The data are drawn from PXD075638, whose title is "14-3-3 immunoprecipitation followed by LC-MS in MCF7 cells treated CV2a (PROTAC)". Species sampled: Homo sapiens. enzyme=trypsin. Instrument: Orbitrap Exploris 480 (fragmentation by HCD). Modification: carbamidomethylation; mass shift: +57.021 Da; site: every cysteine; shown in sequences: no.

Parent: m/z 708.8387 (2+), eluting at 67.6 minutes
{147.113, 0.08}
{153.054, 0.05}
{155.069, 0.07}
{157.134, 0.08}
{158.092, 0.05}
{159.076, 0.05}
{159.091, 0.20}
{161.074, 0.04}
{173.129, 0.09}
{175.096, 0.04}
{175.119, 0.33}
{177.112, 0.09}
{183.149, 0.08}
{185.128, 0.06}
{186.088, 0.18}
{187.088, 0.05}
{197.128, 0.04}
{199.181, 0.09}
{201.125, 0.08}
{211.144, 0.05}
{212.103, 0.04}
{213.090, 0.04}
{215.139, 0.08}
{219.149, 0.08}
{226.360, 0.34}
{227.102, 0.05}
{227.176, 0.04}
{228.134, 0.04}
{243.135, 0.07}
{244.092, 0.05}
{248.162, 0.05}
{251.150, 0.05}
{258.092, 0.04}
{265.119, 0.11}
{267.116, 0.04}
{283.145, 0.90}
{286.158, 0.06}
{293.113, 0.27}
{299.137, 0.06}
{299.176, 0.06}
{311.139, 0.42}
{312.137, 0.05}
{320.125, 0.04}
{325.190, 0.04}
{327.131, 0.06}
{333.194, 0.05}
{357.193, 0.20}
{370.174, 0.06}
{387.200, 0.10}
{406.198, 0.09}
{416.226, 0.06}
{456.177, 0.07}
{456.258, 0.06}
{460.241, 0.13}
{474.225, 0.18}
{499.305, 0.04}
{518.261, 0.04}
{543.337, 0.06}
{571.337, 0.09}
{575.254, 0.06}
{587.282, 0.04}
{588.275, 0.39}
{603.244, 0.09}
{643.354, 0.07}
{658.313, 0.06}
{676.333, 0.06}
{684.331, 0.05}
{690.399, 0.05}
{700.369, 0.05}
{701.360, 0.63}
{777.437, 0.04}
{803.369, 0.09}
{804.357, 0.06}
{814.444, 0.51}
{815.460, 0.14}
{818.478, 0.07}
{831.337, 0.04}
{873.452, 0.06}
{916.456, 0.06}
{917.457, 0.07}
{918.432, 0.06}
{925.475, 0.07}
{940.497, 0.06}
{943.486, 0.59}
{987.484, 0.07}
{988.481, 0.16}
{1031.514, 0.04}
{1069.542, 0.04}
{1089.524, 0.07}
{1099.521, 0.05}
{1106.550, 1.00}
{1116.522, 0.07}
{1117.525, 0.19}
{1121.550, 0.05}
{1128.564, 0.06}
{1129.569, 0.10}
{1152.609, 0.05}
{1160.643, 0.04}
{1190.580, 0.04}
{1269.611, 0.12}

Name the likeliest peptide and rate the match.
FYYEILNSPDR (prob. 90%)

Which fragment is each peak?
158.09: y1-17 | 175.12: y1 | 199.18: internal IL-28 | 215.14: internal EI-28 | 227.18: internal IL | 228.13: internal LN | 243.14: internal EI | 265.12: internal YE-28 | 283.15: a2 | 293.11: internal YE | 299.14: internal NSP | 311.14: b2 | 370.17: y3-17 | 387.20: y3 | 406.20: internal YEI | 456.18: internal YYE | 575.25: a4 | 588.28: y5 | 603.24: b4 | 684.33: y6-17 | 701.36: y6 | 814.44: y7 | 925.48: y8-18 | 943.49: y8 | 1089.52: y9-17 | 1106.55: y9 | 1269.61: y10

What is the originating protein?
14-3-3 protein epsilon (YWHAE, P62258), residues 180 to 190.

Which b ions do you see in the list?
b2 and b4.